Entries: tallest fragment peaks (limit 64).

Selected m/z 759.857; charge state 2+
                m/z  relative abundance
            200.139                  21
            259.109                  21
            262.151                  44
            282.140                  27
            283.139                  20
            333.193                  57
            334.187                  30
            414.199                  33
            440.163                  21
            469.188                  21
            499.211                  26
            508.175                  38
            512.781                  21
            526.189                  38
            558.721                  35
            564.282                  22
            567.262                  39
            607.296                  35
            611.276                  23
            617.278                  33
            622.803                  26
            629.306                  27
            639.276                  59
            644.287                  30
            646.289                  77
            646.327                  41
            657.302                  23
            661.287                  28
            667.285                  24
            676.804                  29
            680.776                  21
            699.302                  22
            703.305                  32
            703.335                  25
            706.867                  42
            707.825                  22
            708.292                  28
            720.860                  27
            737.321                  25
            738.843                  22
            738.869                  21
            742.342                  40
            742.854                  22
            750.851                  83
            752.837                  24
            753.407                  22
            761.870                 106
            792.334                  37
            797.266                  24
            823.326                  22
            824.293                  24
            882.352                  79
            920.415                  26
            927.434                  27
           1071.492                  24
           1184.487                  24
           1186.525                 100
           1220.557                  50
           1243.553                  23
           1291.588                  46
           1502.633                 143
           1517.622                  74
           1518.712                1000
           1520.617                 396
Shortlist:
1) NLADGKGAADGTN[+0.9840]WK - very low, 35%
Annotated peaks:
  1518.712 parent
  1186.525 b13
  750.851 parent-H2O(2+)
  646.289 y13(2+)
  333.193 y2
  1220.557 y12
  1291.588 y13
  414.199 b4
  703.305 y6-H2O
  282.140 b3-NH3
  920.415 y9
  1071.492 b12
  200.139 a2

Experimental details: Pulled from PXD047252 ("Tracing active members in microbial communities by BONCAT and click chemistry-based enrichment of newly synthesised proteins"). Species in the dataset: Saccharomyces cerevisiae and Escherichia coli str. K-12 substr. W3110. Sample conditions: extract: newly synthesised protein eluate (amino acid-blocked streptavidin beads). Proteins were subjected to digestion with trypsin. The instrument was Bruker Daltonics timsTOF series.